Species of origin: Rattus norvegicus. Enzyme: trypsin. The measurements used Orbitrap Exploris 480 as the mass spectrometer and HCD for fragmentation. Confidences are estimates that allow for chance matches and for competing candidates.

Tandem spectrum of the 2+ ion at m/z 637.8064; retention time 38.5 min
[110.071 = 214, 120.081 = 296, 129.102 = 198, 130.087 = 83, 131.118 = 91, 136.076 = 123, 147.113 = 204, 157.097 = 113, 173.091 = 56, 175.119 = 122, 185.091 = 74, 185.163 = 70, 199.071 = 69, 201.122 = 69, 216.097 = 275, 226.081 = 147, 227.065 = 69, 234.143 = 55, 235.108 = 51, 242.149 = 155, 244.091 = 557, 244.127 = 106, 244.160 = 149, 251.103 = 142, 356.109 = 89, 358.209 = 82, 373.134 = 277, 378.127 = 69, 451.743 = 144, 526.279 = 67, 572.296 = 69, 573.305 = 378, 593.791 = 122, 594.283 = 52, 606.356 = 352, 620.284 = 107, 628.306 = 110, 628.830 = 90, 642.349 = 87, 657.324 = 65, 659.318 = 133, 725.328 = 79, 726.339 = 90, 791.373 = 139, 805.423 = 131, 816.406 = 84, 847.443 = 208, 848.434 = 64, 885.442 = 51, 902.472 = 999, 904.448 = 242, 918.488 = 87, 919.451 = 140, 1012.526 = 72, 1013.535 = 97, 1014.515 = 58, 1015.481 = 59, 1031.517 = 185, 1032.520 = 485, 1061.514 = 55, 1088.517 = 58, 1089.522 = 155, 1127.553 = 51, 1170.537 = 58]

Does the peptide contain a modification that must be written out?
No, there is none to report.

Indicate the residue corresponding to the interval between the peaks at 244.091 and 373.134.
A residue mass of 129.043, that of glutamate (E), matches the observed gap of 129.043.

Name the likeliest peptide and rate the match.
NEEPYGNLNPK [near certain, 99%]

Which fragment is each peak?
y1-H2O = 129.102, y1-NH3 = 130.087, imm. Y = 136.076, y1 = 147.113, a2 = 216.097, b2-H2O = 226.081, b2-NH3 = 227.065, b2 = 244.091, b3-NH3 = 356.109, y3 = 358.209, b3 = 373.134, y8²⁺ = 451.743, y6 = 642.349, int(PYGNLN) = 659.318, y7 = 805.423, y8-NH3 = 885.442, y8 = 902.472, y9 = 1031.517

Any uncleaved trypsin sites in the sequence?
No missed sites.

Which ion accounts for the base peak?
At m/z 902.472 the ion is y8, which denotes the last 8 residues (PYGNLNPK), charge 1+.

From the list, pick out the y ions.
y1, y3, y6, y7, y8 and y9.